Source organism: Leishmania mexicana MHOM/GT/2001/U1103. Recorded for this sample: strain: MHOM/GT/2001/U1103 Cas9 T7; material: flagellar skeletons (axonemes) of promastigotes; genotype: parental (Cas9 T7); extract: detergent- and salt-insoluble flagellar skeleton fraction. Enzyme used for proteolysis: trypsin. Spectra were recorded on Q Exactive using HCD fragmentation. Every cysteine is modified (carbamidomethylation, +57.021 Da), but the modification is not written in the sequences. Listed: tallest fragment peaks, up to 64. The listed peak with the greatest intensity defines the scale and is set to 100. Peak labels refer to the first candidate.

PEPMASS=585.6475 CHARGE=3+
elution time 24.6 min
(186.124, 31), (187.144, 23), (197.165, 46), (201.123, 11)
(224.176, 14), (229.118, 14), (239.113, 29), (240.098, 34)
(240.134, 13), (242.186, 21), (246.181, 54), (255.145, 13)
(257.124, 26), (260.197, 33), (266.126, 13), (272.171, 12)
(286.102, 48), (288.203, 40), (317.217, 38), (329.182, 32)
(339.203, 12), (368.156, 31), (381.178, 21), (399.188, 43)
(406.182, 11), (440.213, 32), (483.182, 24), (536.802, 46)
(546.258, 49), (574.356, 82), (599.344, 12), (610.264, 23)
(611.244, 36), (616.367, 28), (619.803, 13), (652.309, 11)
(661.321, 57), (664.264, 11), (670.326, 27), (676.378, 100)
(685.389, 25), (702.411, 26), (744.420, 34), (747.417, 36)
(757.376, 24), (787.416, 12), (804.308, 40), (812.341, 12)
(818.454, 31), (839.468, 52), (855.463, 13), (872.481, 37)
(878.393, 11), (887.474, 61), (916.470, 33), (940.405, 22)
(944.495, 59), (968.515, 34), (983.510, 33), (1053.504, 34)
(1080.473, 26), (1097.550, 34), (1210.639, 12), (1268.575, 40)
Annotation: y2 (246.181); y3 (317.217); y6 (574.356); y7 (702.411); y8 (839.468); y9 (968.515); y10 (1097.550); y11 (1210.639); y14²⁺ (757.376); b2 (242.186); b7 (787.416); b8 (916.470); b9 (1053.504); b11²⁺ (619.803); b12²⁺ (670.326); y7-NH3 (685.389); b2-H2O (224.176); b3-H2O (339.203); b12-H2O²⁺ (661.321); int. GTVA (329.182)
ID: KLDSTIEEHQGTVAVK (0.99)
Molecular formula: C75H127N21O27
Monoisotopic mass: 1753.9210 Da
Cleavages seen: 11 of 15
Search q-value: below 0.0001
Source protein: methionine--tRNA ligase (LMXM_21_0810, E9AV49)
Residues: 110-125
Observed mass: 1753.921 Da